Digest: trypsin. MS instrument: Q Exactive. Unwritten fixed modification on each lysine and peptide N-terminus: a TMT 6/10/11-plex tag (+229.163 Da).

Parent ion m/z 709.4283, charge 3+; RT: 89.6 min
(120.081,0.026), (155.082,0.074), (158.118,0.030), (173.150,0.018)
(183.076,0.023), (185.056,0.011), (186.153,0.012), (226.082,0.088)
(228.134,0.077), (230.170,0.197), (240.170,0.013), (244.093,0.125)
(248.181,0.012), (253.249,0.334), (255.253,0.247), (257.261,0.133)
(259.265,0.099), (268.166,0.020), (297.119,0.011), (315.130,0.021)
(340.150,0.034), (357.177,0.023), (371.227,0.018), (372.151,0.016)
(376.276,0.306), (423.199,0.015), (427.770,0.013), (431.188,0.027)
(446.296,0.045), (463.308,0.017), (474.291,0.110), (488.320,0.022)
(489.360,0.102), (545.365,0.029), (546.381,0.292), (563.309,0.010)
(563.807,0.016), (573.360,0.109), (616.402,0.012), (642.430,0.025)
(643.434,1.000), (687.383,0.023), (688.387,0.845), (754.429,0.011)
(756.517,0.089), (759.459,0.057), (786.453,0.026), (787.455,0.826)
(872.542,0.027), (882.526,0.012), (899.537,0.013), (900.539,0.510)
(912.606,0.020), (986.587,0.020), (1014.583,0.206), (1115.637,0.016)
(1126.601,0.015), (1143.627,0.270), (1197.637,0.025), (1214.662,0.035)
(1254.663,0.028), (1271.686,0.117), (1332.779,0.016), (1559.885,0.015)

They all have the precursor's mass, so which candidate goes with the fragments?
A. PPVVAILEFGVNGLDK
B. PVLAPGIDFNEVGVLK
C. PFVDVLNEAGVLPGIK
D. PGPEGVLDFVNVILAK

C, that is, PFVDVLNEAGVLPGIK.

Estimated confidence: confident
Marked peaks:
643.43  y4
688.39  b4
787.46  b5
900.54  b6
376.28  y1
546.38  y3
1143.63  b8
1014.58  b7
230.17  tag ion
244.09  int(NE)
1271.69  b10
474.29  b2
573.36  b3
489.36  y2
756.52  y5
226.08  int(NE-H2O)
228.13  int(LN)
155.08  int(PG)
759.46  a5
446.30  a2
1214.66  b9
545.37  a3
1254.66  b10-NH3
872.54  a6
120.08  imm(F)
1197.64  b9-NH3
357.18  int(LNE)
315.13  int(NEA)
912.61  y7
268.17  int(LPG)
986.59  a7
1115.64  a8
372.15  int(NEAG)
1126.60  b8-NH3
882.53  b6-H2O
297.12  int(NEA-H2O)